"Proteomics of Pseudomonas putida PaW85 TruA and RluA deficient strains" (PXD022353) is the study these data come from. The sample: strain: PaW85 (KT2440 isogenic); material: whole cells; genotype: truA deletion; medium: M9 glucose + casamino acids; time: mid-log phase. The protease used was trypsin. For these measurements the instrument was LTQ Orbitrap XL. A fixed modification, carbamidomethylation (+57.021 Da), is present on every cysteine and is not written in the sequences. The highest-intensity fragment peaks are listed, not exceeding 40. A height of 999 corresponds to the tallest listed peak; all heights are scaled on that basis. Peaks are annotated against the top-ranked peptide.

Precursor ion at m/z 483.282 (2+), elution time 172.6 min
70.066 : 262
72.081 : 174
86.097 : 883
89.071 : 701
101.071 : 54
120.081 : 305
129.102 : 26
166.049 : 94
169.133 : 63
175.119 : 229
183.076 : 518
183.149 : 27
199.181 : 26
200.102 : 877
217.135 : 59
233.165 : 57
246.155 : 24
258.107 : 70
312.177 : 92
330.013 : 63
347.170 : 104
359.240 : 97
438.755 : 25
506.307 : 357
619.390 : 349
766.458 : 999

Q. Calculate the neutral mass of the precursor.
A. 964.549 Da [(m/z − 1.00728) × 2].

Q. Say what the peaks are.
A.
ion	m/z
y1	175.119
y2	246.155
y3	359.240
y4	506.307
y5	619.390
y6	766.458
b2	200.102
b3	347.170
b2-NH3	183.076
immonium L/I	86.097
immonium Q	101.071
immonium F	120.081

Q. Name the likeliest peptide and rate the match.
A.
  AQFLFLAR	99%

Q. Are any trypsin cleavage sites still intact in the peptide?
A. None.

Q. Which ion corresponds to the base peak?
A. Peak m/z 766.458 -> y6: the last 6 residues (FLFLAR), charge 1+.

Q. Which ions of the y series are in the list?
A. y1, y2, y3, y4, y5 and y6.

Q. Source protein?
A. Transcriptional regulator, TetR family (PP_4859, Q88DG6), residues 104 to 111.